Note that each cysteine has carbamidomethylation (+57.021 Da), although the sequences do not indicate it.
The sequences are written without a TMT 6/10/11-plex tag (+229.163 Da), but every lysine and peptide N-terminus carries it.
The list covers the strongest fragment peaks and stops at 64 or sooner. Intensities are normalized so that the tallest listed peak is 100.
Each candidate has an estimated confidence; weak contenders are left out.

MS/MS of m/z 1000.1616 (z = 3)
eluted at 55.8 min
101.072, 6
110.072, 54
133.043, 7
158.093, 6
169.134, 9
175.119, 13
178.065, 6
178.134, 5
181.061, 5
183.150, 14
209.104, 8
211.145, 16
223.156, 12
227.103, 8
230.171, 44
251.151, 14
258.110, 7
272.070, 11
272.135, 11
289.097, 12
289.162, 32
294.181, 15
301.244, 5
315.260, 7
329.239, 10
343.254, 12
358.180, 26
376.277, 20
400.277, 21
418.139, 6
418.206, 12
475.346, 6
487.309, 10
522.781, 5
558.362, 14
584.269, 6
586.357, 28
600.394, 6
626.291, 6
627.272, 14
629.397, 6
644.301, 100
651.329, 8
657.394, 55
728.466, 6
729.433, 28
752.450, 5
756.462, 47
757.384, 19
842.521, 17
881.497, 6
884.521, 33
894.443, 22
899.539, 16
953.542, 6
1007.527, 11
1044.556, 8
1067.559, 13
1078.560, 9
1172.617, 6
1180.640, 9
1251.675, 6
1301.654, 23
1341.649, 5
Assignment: LGWAVQCQEPLMMM(+15.99)ALHIPEENR
Reliability: low
Could also be: LGWAVQCQEPLMM(+15.99)MALHIPEENR [very low]; LGWAVQCQEPLM(+15.99)MMALHIPEENR [very low]
Species: Mus musculus
Observed mass: 2997.463 Da
Peak assignments (first sequence):
101.072, 6 [imm Q]
110.072, 54 [imm H]
133.043, 7 [imm C(cam)]
158.093, 6 [y1-NH3]
169.134, 9 [?]
175.119, 13 [y1]
178.065, 6 [?]
178.134, 5 [?]
181.061, 5 [?]
183.150, 14 [int(PL-CO)]
209.104, 8 [?]
211.145, 16 [int(PL)]
223.156, 12 [int(LH-CO)]
227.103, 8 [int(EP)]
230.171, 44 [tag ion]
251.151, 14 [int(LH)]
258.110, 7 [int(QE)]
272.070, 11 [?]
272.135, 11 [y2-NH3]
289.097, 12 [int(QC)]
289.162, 32 [y2]
294.181, 15 [?]
301.244, 5 [?]
315.260, 7 [a1]
329.239, 10 [?]
343.254, 12 [b1]
358.180, 26 [?]
376.277, 20 [?]
400.277, 21 [b2]
418.139, 6 [int(CQE)]
418.206, 12 [y3]
475.346, 6 [?]
487.309, 10 [?]
522.781, 5 [?]
558.362, 14 [a3]
584.269, 6 [?]
586.357, 28 [b3]
600.394, 6 [?]
626.291, 6 [y5-H2O]
627.272, 14 [y5-NH3]
629.397, 6 [a4]
644.301, 100 [y5]
651.329, 8 [?]
657.394, 55 [b4]
728.466, 6 [a5]
729.433, 28 [?]
752.450, 5 [?]
756.462, 47 [b5]
757.384, 19 [y6]
842.521, 17 [?]
881.497, 6 [?]
884.521, 33 [b6]
894.443, 22 [y7]
899.539, 16 [?]
953.542, 6 [?]
1007.527, 11 [y8]
1044.556, 8 [b7]
1067.559, 13 [?]
1078.560, 9 [y9]
1172.617, 6 [b8]
1180.640, 9 [?]
1251.675, 6 [?]
1301.654, 23 [b9]
1341.649, 5 [?]
Likely co-fragmented peptide: VASIEIGPVSGQIMHAIGEEGGYVK, 3+, precursor 1000.55. Ions: y1 376.277, y2 475.346, b3 487.309, b4 600.394, b5 729.433, y5 752.450, b6 842.521, y6 881.497, b7 899.539, y8 1067.559, y9 1180.640, y10 1251.675

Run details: The analysed material came from Mus musculus. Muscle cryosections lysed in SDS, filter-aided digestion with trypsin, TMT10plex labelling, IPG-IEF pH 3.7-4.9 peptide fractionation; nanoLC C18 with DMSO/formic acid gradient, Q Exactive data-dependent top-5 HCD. Sample conditions: strain: C57BL/6 background; material: tibialis anterior muscle; health: mixed: healthy and Duchenne muscular dystrophy models; time: 80 weeks of age; multiplexed genotypes: wild type, mdx, mdx52 (3 mice each); fraction: IEF fraction 66. The digest was prepared with trypsin. Fragment spectra were generated by HCD and measured on Q Exactive.